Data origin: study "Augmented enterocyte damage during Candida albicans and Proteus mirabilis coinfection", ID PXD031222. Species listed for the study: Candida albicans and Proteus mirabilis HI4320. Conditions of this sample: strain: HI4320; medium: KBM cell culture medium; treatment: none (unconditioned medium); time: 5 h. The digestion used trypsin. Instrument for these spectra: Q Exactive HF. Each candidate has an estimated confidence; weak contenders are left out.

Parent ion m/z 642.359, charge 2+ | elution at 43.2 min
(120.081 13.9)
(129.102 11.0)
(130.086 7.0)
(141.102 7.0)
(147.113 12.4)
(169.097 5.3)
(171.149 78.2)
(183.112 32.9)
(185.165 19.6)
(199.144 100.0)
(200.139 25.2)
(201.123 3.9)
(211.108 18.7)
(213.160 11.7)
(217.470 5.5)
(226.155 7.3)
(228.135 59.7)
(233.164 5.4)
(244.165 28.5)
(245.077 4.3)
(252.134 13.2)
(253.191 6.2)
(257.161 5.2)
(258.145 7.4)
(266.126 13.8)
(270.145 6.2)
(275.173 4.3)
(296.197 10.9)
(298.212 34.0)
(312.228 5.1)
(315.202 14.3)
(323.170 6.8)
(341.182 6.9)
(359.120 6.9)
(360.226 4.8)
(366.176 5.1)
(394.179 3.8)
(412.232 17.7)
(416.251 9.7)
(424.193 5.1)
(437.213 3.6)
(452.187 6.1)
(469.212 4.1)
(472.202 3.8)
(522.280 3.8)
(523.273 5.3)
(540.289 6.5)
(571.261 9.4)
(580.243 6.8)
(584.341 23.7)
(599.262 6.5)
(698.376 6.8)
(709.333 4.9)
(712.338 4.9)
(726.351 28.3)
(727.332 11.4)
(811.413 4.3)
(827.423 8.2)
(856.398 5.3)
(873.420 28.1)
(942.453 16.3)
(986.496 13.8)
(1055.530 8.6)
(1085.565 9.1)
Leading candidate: VVVLFGEQHQK, probability 0.99
Modified residues: none | Monoisotopic mass: 1282.7034 Da | Bonds covered: 8 of 10 | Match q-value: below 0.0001 | From protein: Nitroreductase domain-containing protein (PMI0048, B4F2Y4) | Organism: Proteus mirabilis | Observed mass: 1282.703 Da | Residues whose order the peaks leave open: G6-E7
Annotation:
120.081: F immonium
129.102: y1-H2O
130.086: y1-NH3
147.113: y1
171.149: a2
185.165: internal VL-CO
199.144: b2
213.160: internal VL
257.161: y2-H2O
258.145: y2-NH3
266.126: internal QH
275.173: y2
298.212: b3
312.228: internal VVL
360.226: internal VLF
412.232: y3
437.213: y7++
452.187: internal GEQH
522.280: y4-H2O
540.289: y4
709.333: y6-NH3
726.351: y6
856.398: y7-NH3
873.420: y7
986.496: y8
1085.565: y9
Likely also present: LNIDENPATAPK/2 at m/z 641.84, with b2 228.135, y2 244.165, y3 315.202, y4 416.251, y6 584.341, y8 827.423, y9 942.453, y10 1055.530